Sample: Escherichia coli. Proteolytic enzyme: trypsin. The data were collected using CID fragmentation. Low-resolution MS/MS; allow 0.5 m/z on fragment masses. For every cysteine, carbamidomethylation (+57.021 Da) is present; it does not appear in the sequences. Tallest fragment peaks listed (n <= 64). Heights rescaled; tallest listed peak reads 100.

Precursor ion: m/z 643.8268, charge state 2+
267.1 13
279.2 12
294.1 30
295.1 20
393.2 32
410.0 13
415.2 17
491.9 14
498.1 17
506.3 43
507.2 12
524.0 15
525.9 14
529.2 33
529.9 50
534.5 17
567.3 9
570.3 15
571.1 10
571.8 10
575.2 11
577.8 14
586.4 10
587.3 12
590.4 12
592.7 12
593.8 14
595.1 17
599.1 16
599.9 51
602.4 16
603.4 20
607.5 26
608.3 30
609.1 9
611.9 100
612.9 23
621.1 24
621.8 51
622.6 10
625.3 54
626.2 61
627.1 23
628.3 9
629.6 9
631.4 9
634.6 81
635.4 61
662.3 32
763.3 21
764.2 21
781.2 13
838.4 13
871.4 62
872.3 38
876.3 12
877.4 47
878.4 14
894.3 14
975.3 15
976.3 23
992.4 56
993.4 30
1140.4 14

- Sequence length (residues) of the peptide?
  Length: 11 residues.

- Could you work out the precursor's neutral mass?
  The neutral mass is 1285.639 Da, from (m/z − 1.00728) × 2.

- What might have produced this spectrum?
  M(+15.99)FDNTGVIVFK, probability 99%

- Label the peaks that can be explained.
  634.6 parent-H2O++, 992.4 y9+, 877.4 y8+, 506.3 y4+, 393.2 y3+, 662.3 y6+, 294.1 y2+, 976.3 b9-NH3+, 763.3 y7+ or b7-H2O+, 295.1 b2+, 975.3 b9-H2O+, 570.3 y10++, 524.0 b4+, 894.3 b8+, 1140.4 b10+, 878.4 y8+ isotope, 410.0 b3+, 781.2 b7+, 876.3 b8-H2O+